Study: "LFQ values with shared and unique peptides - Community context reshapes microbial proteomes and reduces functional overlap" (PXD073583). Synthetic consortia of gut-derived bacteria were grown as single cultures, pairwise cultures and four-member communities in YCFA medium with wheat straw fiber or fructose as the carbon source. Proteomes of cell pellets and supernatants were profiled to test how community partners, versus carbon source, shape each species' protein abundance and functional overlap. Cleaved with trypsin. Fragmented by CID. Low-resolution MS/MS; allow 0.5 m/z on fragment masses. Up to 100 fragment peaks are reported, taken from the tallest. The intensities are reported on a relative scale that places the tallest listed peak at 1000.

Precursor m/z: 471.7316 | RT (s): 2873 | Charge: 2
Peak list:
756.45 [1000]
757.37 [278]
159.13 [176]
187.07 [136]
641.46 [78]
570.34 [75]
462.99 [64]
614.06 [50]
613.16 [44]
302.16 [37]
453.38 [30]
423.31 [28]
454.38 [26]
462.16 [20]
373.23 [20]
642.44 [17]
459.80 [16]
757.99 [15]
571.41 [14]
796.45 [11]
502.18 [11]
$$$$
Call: SVDAFFEK
Confidence: near certain
Modifications: none | Bond coverage: 5 of 7 | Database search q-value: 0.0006 | Order not shown by the fragments: S1-V2, F6-E7
Ions assigned: 756.45 [y6], 757.37 [y6 iso1], 159.13 [a2], 187.07 [b2], 641.46 [y5], 570.34 [y4], 462.99 [parent-H2O^2], 302.16 [b3], 423.31 [y3], 373.23 [b4], 642.44 [y5 iso1], 571.41 [y4 iso1], 796.45 [b7]